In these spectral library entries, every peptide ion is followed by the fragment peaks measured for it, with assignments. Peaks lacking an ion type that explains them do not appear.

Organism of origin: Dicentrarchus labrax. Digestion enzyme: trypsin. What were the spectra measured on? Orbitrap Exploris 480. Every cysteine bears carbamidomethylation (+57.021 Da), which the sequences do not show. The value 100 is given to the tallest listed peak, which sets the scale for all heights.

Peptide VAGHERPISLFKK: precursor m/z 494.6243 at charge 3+
120.081 18 immonium F
129.102 100 y1-18
130.086 24 y1-17
143.118 35 a2
147.113 34 y1
167.093 4 int. GH-28
171.113 17 b2
195.088 4 int. GH
257.197 3 y2-18
275.208 9 y2
276.171 12 int. FK
365.193 3 b4
418.915 12 y10^3
422.276 4 y3
437.923 16 y11^3
461.601 27 y12^3
474.255 5 b9^2
488.621 5 p-18^3
521.791 3 b10-18^2
530.797 5 b10^2
559.340 9 y9^2
604.334 3 b11^2
622.393 3 y5
647.374 3 y11-18^2
647.867 5 y11-17^2
656.381 46 y11^2
683.391 4 y12-17^2
691.899 46 y12^2
832.529 3 y7
1060.596 7 b10
1207.656 6 b11
Est. probability: 99%

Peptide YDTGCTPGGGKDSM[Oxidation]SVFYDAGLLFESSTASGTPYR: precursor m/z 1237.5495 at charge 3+
120.081 11 immonium F
136.076 17 immonium Y
175.119 14 y1
279.098 8 b2
426.163 8 int. FYD
435.236 35 y3
593.304 16 y5
698.242 13 b6
751.378 19 y7
852.428 17 y8
939.454 26 y9
1026.485 53 y10
1082.941 6 b21-18^2
1091.946 8 b21^2
1137.518 7 y11-18
1155.531 60 y11
1302.597 100 y12
1415.683 58 y13
1507.202 8 y29^2
1528.754 9 y14
1585.788 25 y15
1656.819 13 y16
1771.847 10 y17
2081.981 6 y19
Est. probability: 98%

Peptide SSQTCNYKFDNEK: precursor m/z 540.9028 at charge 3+
120.081 12 immonium F
129.102 100 y1-18
130.086 12 y1-17
133.043 6 immonium C(cam)
136.076 12 immonium Y
147.077 24 a2
147.113 20 y1
175.071 14 b2
275.130 5 a3
390.197 10 y3
505.232 15 y4
609.265 8 y9^2
652.292 17 y5
659.786 17 y10^2
714.811 7 y11-18^2
715.307 15 y11-17^2
780.392 9 y6
943.443 5 y7
Est. probability: 99%

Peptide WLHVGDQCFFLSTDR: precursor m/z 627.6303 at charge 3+
120.081 100 immonium F
133.043 22 immonium C(cam)
159.091 10 immonium W
175.119 24 y1
237.135 3 int. HV
267.150 5 int. FF-28
295.144 3 int. FF
391.193 9 y3
409.183 4 int. HVGD
410.193 6 b7-17^2
418.704 6 b7^2
437.229 11 b3
461.200 4 y4-17
478.225 61 y4
498.724 5 b8^2
536.299 7 b4
591.309 60 y5
708.349 9 b6
738.376 62 y6
836.404 14 b7
885.445 20 y7
996.433 15 b8
1143.510 8 b9
1290.576 4 b10
Est. probability: 99%